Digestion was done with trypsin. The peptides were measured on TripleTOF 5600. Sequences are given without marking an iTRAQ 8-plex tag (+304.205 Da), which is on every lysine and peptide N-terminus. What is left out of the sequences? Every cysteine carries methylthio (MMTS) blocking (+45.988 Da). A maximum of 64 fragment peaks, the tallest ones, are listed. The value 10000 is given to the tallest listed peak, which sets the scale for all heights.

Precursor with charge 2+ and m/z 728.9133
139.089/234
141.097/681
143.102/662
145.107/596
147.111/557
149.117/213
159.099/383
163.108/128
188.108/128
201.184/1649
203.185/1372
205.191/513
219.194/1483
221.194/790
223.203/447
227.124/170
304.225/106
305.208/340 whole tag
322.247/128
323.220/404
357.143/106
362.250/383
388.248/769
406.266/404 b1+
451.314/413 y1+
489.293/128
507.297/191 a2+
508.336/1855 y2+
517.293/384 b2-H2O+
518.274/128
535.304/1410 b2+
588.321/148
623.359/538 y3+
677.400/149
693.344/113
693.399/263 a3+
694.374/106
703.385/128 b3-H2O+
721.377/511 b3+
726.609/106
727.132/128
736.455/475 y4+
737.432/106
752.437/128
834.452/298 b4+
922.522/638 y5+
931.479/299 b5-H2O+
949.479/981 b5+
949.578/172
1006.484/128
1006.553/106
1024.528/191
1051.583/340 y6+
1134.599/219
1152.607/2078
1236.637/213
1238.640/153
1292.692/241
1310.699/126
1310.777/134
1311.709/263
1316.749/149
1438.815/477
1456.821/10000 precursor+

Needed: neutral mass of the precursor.
Mass (neutral) 1455.812 Da, computed as (m/z − 1.00728) × 2.

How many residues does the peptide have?
It contains 7 residues.

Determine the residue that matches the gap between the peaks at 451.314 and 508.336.
That is a gap of 57.022, so it matches glycine (G) (residue mass 57.021).

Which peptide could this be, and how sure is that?
1. TEWLDGK (0.99)

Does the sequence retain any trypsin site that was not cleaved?
No site was missed.